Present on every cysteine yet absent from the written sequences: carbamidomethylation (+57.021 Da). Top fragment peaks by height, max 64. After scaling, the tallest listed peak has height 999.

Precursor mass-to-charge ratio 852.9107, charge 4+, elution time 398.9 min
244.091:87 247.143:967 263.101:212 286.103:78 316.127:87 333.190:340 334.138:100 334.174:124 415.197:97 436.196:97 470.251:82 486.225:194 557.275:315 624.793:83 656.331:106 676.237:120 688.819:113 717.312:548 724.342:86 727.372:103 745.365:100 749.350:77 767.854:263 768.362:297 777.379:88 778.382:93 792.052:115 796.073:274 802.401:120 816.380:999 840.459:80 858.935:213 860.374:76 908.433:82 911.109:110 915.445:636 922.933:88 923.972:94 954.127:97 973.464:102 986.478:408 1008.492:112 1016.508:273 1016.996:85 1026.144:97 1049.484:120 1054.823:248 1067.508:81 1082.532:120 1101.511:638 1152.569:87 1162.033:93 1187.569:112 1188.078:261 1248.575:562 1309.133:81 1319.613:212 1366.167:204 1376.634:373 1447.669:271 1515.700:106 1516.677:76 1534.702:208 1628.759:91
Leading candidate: FVSDTENELAAVREEAISAGAFDAVVCSHWK [high]
Chemical formula: C149H226N40O50S
Monoisotopic mass: 3407.6092 Da
Precursor mass error: +1.3 ppm
Explained intensity: 71%
Bonds covered: 16 of 30
Stretches of unproven order: F1-V2, D4-L9, A10-I17, W30-K31
Fragment ions: y6 (816.380) | b2 (247.143) | y9 (1101.511) | y7 (915.445) | y10 (1248.575) | y5 (717.312) | y8 (986.478) | y12 (1376.634) | y2 (333.190) | y4 (557.275) | y14(2+) iso1 (768.362) | y13 (1447.669) | y14(2+) (767.854) | y22(2+) iso1 (1188.078) | y29(3+) (1054.823) | internal FD (263.101) | y11 (1319.613) | y14 (1534.702) | internal REEA (486.225) | b3 (334.174) | y22(3+) (792.052) | y12(2+) (688.819) | y22(2+) (1187.569) | internal AFD (334.138) | b29(3+) (1026.144) | internal EN (244.091) | y13(2+) (724.342) | b19(2+) (1016.996) | y10(2+) (624.793) | y3 (470.251) | y14-H2O (1516.677)

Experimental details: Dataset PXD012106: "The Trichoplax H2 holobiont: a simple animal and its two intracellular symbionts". Taxon: Trichoplax sp. H2. Sample details: material: whole animals. Enzyme used for proteolysis: trypsin. Spectra were acquired by HCD fragmentation; the instrument was Q Exactive.